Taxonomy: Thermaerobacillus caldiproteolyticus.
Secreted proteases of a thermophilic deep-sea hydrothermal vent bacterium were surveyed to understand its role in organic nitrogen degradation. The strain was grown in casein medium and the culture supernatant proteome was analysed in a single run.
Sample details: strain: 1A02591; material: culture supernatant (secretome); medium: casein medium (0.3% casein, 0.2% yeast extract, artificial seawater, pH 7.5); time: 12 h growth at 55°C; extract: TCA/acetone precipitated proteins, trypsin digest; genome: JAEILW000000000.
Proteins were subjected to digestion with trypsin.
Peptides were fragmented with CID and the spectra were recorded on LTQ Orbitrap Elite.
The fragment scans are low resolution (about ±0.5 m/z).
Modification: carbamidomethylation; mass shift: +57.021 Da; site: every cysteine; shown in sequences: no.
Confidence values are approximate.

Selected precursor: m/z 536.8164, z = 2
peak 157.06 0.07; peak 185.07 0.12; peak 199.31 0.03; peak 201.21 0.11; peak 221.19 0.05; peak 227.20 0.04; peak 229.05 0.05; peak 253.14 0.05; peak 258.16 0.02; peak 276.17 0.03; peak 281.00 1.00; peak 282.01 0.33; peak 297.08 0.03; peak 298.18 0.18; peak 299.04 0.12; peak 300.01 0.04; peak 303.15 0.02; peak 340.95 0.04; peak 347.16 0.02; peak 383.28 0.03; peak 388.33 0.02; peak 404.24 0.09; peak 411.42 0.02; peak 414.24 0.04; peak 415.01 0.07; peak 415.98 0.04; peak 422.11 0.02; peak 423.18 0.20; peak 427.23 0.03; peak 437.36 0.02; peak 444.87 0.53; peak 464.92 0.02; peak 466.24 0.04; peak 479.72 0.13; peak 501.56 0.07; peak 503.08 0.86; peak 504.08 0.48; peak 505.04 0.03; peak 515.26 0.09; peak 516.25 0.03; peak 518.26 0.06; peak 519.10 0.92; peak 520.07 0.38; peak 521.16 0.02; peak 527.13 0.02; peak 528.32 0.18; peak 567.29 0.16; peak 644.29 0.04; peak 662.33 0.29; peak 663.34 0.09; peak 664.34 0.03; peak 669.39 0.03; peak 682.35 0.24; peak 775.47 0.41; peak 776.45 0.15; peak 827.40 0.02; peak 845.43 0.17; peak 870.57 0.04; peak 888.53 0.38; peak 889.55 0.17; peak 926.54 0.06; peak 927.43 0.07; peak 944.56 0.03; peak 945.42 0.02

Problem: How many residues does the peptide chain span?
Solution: The peptide is 9 residues long.

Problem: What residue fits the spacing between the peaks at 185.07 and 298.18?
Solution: gap=113.11; residue=leucine or isoleucine (L/I); residue mass=113.08

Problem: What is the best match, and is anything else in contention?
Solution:
1. AILLEEKEK (firm, 99%)

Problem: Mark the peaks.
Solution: a2 at 157.06, b2 at 185.07, y2-H2O at 258.16, y2 at 276.17, b3 at 298.18, a4 at 383.28, y3 at 404.24, b4 at 411.42, y7²⁺ at 444.87, y4-H2O at 515.26, y5-H2O at 644.29, y5 at 662.33, y5 isotope at 663.34, b6 at 669.39, y6 at 775.47, y6 isotope at 776.45, y7-H2O at 870.57, y7 at 888.53, y7 isotope at 889.55, b8 at 926.54

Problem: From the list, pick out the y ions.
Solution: y2, y3, y5, y6 and y7.

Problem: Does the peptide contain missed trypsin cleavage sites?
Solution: 1: after K7.